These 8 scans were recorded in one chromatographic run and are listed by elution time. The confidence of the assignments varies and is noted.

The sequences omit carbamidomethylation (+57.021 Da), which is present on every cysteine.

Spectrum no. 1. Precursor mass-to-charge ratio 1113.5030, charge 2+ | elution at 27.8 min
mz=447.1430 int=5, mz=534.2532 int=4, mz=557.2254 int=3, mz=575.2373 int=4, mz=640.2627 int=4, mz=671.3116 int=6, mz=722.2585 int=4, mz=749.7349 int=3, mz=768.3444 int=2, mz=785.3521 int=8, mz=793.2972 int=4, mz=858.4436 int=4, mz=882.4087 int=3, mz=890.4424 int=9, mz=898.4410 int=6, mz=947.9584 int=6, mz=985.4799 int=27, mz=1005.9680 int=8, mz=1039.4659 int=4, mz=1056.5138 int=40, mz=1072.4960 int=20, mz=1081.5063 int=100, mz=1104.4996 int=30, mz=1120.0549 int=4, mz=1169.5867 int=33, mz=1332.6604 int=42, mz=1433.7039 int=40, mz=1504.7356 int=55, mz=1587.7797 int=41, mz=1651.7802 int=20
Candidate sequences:
#1 TDDDKM(+15.99)ATYLASLNHEETR (prob. 0.99)
Modified residues: oxidation on M6
Monoisotopic mass: 2224.9906 Da
Mass error: +0.4 ppm
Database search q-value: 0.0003
Labelled peaks: b4 = 447.14, y4 = 534.25, b5-H2O = 557.23, b5 = 575.24, y5 = 671.31, b6 = 722.26, y6 = 785.35, b7 = 793.30, y15-CH4SO^2 = 858.44, y15^2 = 890.44, y7 = 898.44, y16^2 = 947.96, y8 = 985.48, y9-NH3 = 1039.47, y9 = 1056.51, parent-CH4SO^2 = 1081.51, parent-H2O^2 = 1104.50, y10 = 1169.59, y11 = 1332.66, y12 = 1433.70, y13 = 1504.74, y14-CH4SO = 1587.78, y14 = 1651.78

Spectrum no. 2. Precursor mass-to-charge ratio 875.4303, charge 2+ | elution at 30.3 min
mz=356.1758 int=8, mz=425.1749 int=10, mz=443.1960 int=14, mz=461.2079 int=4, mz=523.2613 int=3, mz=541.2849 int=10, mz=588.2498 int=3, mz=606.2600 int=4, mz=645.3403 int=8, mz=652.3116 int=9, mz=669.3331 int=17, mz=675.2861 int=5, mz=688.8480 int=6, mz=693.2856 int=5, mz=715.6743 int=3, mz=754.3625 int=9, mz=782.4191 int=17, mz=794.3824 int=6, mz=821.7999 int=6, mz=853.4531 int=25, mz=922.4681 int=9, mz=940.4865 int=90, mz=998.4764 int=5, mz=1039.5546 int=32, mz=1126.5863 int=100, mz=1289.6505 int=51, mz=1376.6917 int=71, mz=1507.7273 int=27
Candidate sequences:
#1 ELMSYSVSAIQEQHK (prob. 0.99)
Modified residues: none
Monoisotopic mass: 1748.8403 Da
Mass error: +3.3 ppm
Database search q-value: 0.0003
Labelled peaks: b4-H2O = 443.20, b4 = 461.21, y4-H2O = 523.26, b5-H2O = 606.26, y5-NH3 = 652.31, y5 = 669.33, y12^2 = 688.85, b6-H2O = 693.29, y13^2 = 754.36, y6 = 782.42, y7 = 853.45, y8-H2O = 922.47, y8 = 940.49, y9 = 1039.55, y10 = 1126.59, y11 = 1289.65, y12 = 1376.69, y13 = 1507.73

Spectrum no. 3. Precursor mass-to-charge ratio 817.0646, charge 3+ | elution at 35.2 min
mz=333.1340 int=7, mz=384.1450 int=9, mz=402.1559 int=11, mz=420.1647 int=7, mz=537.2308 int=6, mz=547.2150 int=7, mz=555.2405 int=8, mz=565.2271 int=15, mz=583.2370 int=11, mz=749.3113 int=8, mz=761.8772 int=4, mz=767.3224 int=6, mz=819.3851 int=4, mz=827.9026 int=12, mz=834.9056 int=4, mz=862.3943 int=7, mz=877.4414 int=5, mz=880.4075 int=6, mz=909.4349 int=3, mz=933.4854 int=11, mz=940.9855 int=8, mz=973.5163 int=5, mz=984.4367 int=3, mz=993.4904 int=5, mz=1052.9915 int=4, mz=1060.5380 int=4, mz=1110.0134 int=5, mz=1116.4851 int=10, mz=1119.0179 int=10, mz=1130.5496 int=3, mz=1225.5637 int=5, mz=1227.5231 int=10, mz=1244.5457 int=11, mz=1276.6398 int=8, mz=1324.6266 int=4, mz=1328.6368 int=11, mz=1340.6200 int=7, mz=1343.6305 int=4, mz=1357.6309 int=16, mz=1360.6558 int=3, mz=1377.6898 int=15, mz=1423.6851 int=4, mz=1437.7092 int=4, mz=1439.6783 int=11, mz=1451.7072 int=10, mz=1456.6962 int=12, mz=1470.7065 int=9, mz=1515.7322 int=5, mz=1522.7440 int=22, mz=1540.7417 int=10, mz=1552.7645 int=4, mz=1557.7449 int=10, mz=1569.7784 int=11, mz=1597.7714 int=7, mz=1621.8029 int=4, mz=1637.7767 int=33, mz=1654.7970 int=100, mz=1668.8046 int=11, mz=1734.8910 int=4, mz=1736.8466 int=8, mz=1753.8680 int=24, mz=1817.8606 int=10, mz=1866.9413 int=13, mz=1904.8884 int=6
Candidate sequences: no reliable match

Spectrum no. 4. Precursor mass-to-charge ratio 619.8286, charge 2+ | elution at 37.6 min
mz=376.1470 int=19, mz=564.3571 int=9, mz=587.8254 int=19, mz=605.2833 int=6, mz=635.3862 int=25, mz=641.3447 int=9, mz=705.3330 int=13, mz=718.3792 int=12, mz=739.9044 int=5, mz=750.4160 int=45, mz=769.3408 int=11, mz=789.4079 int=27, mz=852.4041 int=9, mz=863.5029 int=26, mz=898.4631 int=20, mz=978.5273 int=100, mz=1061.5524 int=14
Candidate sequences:
#1 LM(+15.99)DLDAYLLR (prob. 0.99)
Modified residues: oxidation on M2
Monoisotopic mass: 1237.6377 Da
Mass error: +4.0 ppm
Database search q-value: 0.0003
Labelled peaks: b3 = 376.15, y4 = 564.36, parent-CH4SO^2 = 587.83, y5 = 635.39, y6 = 750.42, y7 = 863.50, y8 = 978.53

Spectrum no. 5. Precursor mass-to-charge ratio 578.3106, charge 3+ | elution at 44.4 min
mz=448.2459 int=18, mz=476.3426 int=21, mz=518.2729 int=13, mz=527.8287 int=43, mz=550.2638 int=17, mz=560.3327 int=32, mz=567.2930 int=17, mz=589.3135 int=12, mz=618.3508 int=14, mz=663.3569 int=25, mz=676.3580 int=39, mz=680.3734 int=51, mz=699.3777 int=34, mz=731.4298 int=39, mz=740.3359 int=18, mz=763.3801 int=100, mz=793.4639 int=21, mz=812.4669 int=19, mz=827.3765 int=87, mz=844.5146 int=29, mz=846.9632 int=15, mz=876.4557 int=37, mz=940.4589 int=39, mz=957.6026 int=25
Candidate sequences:
#1 NANPVALLLSSAM(+15.99)M(+15.99)LR (prob. 0.90)
Modified residues: oxidation on M13 and oxidation on M14
Monoisotopic mass: 1731.9012 Da
Mass error: +5.1 ppm
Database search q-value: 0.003
Labelled peaks: y9-H2O^2 = 518.27, b6-NH3 = 550.26, b6 = 567.29, y5-CH4SO = 589.31, b7-NH3 = 663.36, b7 = 680.37, y6 = 740.34, y7-CH4SO = 763.38, b8 = 793.46, y7 = 827.38, y8 = 940.46

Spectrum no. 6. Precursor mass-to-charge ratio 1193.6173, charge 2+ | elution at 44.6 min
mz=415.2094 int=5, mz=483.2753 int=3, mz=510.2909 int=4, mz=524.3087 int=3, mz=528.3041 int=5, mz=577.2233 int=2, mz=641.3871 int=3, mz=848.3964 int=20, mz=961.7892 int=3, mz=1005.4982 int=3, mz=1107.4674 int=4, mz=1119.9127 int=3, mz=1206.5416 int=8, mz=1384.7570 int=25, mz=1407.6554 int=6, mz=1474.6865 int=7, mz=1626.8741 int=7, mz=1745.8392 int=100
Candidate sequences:
#1 SLVDLLPEITVVSGDPYNSDPR (prob. 0.60)
Labelled peaks: b5-H2O = 510.29, b5 = 528.30, PYNSD internal = 577.22, b6 = 641.39, y7 = 848.40, y10 = 1107.47, y11 = 1206.54, y16 = 1745.84

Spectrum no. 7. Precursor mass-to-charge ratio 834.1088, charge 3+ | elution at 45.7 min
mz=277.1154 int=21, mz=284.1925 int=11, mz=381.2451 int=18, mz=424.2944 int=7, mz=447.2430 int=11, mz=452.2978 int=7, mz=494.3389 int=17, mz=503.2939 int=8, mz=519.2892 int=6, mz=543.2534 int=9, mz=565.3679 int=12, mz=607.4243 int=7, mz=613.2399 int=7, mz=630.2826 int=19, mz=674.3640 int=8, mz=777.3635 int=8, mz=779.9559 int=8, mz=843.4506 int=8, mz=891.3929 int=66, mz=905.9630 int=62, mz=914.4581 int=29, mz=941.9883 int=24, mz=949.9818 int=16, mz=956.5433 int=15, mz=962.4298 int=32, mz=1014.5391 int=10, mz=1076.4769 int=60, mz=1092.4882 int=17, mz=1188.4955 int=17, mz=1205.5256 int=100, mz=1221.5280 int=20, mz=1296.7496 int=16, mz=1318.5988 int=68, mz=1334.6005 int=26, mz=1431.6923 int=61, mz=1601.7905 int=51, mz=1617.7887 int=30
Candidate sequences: none found

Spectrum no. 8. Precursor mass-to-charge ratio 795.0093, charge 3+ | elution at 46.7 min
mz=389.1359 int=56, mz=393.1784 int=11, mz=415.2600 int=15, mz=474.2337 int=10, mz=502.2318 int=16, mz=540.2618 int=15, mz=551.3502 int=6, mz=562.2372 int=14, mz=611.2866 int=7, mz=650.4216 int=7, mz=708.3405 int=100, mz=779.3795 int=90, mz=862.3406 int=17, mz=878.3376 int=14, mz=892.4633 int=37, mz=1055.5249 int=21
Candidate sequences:
#1 (-17.03)-QYNLDNM(+15.99)MDGFYIAPAFMDK (prob. 0.55)
#2 (-17.03)-QYNLDNMM(+15.99)DGFYIAPAFMDK (prob. 0.35)
Labelled peaks (best match): y3 = 393.18, a4 = 474.23, b4 = 502.23, PAFMD internal = 562.24, y5 = 611.29, y6 = 708.34, y7 = 779.38, b7 = 878.34, y8 = 892.46, y9 = 1055.52

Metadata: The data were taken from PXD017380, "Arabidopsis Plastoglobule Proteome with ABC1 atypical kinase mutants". The sample was obtained from Arabidopsis thaliana. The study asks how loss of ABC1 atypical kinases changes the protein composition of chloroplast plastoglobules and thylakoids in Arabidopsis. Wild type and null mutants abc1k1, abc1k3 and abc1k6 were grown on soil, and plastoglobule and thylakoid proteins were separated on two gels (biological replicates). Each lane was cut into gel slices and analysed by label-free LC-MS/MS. Experimental condition: strain: Col-0; time: 2.5 weeks growth; medium: soil, 16 hour photoperiod. The protease used was trypsin. For these measurements the instrument was Q Exactive.